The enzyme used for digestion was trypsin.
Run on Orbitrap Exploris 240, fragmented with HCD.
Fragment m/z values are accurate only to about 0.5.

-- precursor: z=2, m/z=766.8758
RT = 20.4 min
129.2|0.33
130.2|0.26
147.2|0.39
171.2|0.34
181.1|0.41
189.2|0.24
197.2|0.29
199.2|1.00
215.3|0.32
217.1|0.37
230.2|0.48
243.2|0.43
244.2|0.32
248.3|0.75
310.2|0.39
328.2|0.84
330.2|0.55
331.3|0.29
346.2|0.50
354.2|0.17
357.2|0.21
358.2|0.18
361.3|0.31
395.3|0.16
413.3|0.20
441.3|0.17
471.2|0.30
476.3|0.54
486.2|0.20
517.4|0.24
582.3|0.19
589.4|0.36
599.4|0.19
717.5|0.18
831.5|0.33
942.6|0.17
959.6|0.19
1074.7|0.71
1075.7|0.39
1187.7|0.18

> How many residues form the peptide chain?
It has 13 residues.

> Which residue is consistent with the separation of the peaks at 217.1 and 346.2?
Gap 129.1: glutamate (E), residue mass 129.0.

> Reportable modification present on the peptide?
No, nothing to report.

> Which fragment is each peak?
mz,ion
147.2,y1
248.3,y2
361.3,y3
476.3,y4
589.4,y5
717.5,y6
831.5,y7
959.6,y8
1074.7,y9
1187.7,y10
217.1,b2
346.2,b3
129.2,y1-H2O
942.6,y8-NH3
199.2,b2-H2O
328.2,b3-H2O
441.3,b4-H2O
189.2,a2
1075.7,y9 isotope

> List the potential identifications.
ESEIDQNQLDITK (almost certain)

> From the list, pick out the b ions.
b2 and b3.

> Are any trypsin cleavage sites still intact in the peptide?
No.